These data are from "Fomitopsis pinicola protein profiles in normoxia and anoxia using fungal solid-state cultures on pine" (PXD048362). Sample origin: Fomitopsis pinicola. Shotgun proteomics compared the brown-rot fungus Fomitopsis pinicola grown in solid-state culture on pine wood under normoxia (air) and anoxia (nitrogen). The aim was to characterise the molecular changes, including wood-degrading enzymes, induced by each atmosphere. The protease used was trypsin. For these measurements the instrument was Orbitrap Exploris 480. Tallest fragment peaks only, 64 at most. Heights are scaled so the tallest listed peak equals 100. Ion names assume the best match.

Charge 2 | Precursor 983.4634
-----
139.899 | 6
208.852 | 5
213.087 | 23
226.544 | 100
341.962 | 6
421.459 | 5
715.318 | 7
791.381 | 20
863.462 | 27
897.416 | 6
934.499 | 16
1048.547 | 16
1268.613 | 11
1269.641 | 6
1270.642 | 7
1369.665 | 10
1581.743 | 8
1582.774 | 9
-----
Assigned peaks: 791.381 y14 2+ | 863.462 y7 | 897.416 y16 2+ | 934.499 y8 | 1048.547 y9 | 1268.613 y11 | 1369.665 y12 | 1581.743 y14
Hits: {"TAPDPDTGYNAPTELTFR": "fairly high"}
PTMs: none; Elemental formula: C86H128N22O31; Error: +0.3 ppm; Share of listed intensity explained: 40%; Bond coverage: 7 of 17; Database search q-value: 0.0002; Protein match: Oxidative stress survival Svf1-like protein (FOMPIDRAFT_96051, S8G5T7); Position in protein: 310-327; Measured neutral mass: 1964.912 Da